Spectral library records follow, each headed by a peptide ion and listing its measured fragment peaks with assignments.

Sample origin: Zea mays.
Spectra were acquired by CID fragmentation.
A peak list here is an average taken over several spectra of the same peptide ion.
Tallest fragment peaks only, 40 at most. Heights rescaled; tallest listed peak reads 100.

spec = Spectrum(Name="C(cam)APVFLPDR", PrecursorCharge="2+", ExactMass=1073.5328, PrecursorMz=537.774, Mz=[929.45, 926.43, 843.46, 815.43, 814.44, 806.44, 799.40, 769.37, 762.40, 762.35, 762.33, 746.41, 727.40, 708.33, 694.33, 677.32, 663.28, 649.34, 647.34, 647.26, 613.35, 577.25, 530.23, 529.76, 528.25, 508.27, 500.27, 498.33, 488.55, 484.24, 464.70, 437.73, 422.23, 387.19, 385.25, 370.17, 358.19, 344.19, 215.13, 204.07], I=[10, 3, 100, 4, 14, 3, 3, 5, 3, 4, 4, 23, 7, 3, 3, 4, 5, 3, 77, 4, 7, 3, 4, 3, 3, 3, 22, 5, 3, 3, 3, 3, 13, 13, 11, 3, 3, 5, 3, 4], assignment=["", "", "y7", "", "", "", "", "", "", "", "", "y6", "", "", "", "", "", "", "y5", "", "", "", "", "", "", "", "y4", "", "", "", "", "", "y7^2", "y3", "", "y3-NH3", "", "PVF internal", "", "a2"])
Match confidence: very strong

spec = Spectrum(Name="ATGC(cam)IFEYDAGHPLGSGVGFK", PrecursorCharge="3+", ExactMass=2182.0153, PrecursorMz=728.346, Mz=[1005.96, 977.44, 898.42, 897.43, 861.47, 840.89, 820.31, 767.86, 767.36, 764.42, 758.85, 722.67, 705.32, 703.34, 702.84, 699.32, 694.32, 652.34, 650.29, 621.31, 564.30, 544.21, 507.29, 504.22, 503.22, 412.22, 390.14, 319.10, 299.13], I=[29, 20, 12, 41, 45, 100, 6, 31, 24, 9, 6, 13, 11, 25, 19, 8, 12, 9, 8, 11, 7, 9, 6, 4, 9, 16, 13, 7, 11], assignment=["y19^2", "y18^2", "", "y17^2", "y9", "y16^2", "", "y15^2 iso1", "y15^2", "y8", "y15-NH3^2", "parent-NH3^3", "", "y14^2 iso1", "y14^2", "", "y14-NH3^2", "", "b6", "y13^2", "", "", "y5", "b5 iso1", "b5", "PLGSG internal", "b4", "TGC(cam) internal", ""])
Match confidence: very strong

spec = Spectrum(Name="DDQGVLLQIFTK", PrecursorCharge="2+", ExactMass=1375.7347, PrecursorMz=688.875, Mz=[1115.53, 1018.62, 992.50, 962.60, 961.60, 929.45, 926.48, 862.53, 830.38, 760.31, 758.44, 749.45, 741.37, 717.30, 638.36, 636.36, 628.29, 611.26, 600.30, 592.30, 589.26, 588.25, 564.83, 558.26, 550.76, 516.21, 515.20, 508.30, 487.21, 473.24, 470.18, 447.23, 416.13, 408.25, 395.22, 359.12, 358.17, 329.10, 310.17, 233.16], I=[77, 41, 8, 12, 10, 66, 15, 90, 100, 10, 11, 36, 10, 43, 8, 28, 10, 9, 9, 11, 13, 11, 15, 12, 12, 8, 13, 8, 12, 8, 8, 16, 22, 10, 16, 8, 7, 9, 9, 20], assignment=["", "y9", "", "y8 iso1", "y8", "", "", "y7", "", "", "", "y6", "b7", "", "", "y5", "b6", "b6-NH3", "", "", "", "", "y10-H2O^2", "", "", "b5 iso1", "b5", "y4", "a5", "", "", "", "b4", "", "y3", "b3", "", "", "", ""])
Match confidence: very strong